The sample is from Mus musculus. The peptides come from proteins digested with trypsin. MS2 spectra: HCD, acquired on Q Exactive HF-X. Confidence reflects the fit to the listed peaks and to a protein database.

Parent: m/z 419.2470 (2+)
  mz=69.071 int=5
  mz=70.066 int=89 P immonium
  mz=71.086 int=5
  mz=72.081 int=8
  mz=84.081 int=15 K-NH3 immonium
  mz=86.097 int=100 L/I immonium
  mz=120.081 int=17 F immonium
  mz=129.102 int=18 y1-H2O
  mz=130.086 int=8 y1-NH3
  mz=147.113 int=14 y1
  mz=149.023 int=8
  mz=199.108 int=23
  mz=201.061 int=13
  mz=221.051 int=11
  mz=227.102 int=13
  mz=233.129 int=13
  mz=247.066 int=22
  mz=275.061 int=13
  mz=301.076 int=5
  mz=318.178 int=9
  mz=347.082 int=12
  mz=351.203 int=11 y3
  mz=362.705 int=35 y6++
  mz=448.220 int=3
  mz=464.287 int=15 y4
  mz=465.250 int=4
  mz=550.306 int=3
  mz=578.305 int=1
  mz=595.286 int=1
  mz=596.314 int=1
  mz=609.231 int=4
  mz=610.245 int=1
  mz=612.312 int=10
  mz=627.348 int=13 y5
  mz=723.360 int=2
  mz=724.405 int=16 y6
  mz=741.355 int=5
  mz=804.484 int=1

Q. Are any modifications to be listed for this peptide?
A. No modification to report.

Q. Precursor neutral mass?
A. Neutral mass = 2 × (m/z − 1.00728) = 836.479 Da.

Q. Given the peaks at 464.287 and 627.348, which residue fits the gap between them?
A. The gap is 163.061, which matches tyrosine (Y), residue mass 163.063.

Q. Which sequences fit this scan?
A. IPYLGFK (high)

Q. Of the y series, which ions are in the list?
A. y1, y3, y4, y5 and y6.